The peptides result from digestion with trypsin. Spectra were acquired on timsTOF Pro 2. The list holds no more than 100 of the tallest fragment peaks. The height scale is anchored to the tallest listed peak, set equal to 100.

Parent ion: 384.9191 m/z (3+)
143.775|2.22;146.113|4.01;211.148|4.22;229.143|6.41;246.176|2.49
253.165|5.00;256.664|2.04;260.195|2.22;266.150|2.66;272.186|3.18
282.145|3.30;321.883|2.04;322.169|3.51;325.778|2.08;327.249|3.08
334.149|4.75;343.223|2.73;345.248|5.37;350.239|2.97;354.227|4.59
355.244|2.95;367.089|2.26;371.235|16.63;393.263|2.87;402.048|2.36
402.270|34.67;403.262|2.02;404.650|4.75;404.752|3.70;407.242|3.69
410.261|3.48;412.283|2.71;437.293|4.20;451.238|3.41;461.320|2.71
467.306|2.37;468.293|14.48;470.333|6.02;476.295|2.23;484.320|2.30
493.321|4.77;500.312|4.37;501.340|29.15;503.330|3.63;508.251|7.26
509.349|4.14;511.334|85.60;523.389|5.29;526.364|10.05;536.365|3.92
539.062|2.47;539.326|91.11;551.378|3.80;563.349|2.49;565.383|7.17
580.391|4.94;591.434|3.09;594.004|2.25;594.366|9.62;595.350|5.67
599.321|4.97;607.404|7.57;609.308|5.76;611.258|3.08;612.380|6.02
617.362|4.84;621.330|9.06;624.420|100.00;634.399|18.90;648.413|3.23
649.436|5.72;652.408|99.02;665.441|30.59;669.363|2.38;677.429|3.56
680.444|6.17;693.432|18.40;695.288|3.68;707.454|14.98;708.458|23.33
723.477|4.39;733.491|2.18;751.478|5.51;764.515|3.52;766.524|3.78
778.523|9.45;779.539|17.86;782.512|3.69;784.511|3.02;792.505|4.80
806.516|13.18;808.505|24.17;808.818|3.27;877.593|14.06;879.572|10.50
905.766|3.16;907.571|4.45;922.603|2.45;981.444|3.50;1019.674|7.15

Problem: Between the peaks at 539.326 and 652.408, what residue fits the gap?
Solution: The interval measures 113.082 and matches leucine or isoleucine (L/I), residue mass 113.084.

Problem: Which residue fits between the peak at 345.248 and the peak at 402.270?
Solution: A gap of 57.022 fits glycine (G), residue mass 57.021.

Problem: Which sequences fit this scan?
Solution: TLRPALVGVVK
ID confidence: 99%

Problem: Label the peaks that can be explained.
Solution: {"y3": 345.25, "y4": 402.27, "y5": 501.34, "y8": 782.51, "b3": 371.24, "b4": 468.29, "b5": 539.33, "b6": 652.41, "b7": 751.48, "b8": 808.51, "b8++": 404.75, "b9": 907.57, "y5-NH3": 484.32, "b6-H2O": 634.40, "a5": 511.33, "a6": 624.42, "a9": 879.57}